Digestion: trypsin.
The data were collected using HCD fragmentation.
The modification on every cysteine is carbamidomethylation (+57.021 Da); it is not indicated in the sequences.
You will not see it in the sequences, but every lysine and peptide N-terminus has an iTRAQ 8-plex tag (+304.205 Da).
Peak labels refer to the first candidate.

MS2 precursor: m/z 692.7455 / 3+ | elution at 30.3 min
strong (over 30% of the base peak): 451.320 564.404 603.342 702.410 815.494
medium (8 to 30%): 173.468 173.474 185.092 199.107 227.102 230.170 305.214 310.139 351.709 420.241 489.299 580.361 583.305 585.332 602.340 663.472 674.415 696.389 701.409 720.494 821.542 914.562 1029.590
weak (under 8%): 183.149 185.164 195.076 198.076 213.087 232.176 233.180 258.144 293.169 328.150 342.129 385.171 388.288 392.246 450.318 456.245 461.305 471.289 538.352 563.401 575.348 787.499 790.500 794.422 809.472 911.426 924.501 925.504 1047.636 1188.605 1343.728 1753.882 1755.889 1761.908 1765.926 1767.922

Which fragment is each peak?
451.320 [y1], 564.404 [y2], 663.472 [y3], 720.494 [y4], 821.542 [y5], 1047.636 [y7], 489.299 [b2], 603.342 [b3], 702.410 [b4], 815.494 [b5], 914.562 [b6], 1029.590 [b7], 471.289 [b2-H2O], 585.332 [b3-H2O], 461.305 [a2], 575.348 [a3], 674.415 [a4], 787.499 [a5], 185.092 [internal-DP-CO], 199.107 [internal-PE-CO], 213.087 [internal-DP], 227.102 [internal-PE], 258.144 [internal-TGV], 310.139 [internal-PET-H2O], 328.150 [internal-PET], 342.129 [internal-DPE], 385.171 [internal-PETG], 305.214 [intact tag]

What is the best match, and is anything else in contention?
1. PSNVLVDPETGVLK 99%